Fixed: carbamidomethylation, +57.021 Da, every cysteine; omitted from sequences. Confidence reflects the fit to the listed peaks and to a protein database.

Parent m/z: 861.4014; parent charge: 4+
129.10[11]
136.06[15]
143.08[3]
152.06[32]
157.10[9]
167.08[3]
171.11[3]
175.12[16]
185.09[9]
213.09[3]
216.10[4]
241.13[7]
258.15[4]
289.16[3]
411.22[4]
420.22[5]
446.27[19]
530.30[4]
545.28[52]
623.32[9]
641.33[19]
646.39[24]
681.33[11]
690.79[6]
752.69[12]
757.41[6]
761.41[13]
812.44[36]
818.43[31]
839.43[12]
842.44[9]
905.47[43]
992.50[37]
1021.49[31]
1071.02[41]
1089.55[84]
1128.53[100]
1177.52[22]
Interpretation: TRPASQPTPFALHHAAS[Phospho]CEVDPSSGDSISLAR - fairly high, 90%
Modified residues: phosphorylation on S17
Chemical formula: C142H225N44O52PS
Calculated mass: 3441.5773 Da
Mass error: -0.2 ppm
Explained intensity: 81%
Bonds covered: 12 of 31
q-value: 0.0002
From protein: Calmodulin-regulated spectrin-associated protein 1 (CAMSAP1, Q5T5Y3)
Position in protein: 466-497
Organism: Homo sapiens
Measured neutral mass: 3441.576 Da
Ion assignments: 143.08 is internal-AA, 157.10 is internal-PS-CO, 167.08 is internal-PS-H2O, 175.12 is y1, 185.09 is internal-PS, 213.09 is internal-DP, 216.10 is internal-SQ, 241.13 is b2-NH3, 258.15 is b2, 411.22 is b8-H2O(2+), 420.22 is b8(2+), 446.27 is y4, 545.28 is y11(2+), 623.32 is b6-H2O, 641.33 is b6, 646.39 is y6, 761.41 is y7, 818.43 is y8, 839.43 is b8, 842.44 is b16(2+), 905.47 is y9, 992.50 is y10, 1021.49 is b19-H3PO4(2+), 1071.02 is b20-H3PO4(2+), 1089.55 is y11, 1128.53 is b21-H3PO4(2+), 1177.52 is b21(2+)

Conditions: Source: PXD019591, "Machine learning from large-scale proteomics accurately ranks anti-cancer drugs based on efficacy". The sample was sourced from Homo sapiens. The sample: material: cancer cell line. Protease used: trypsin. Run on Q Exactive Plus.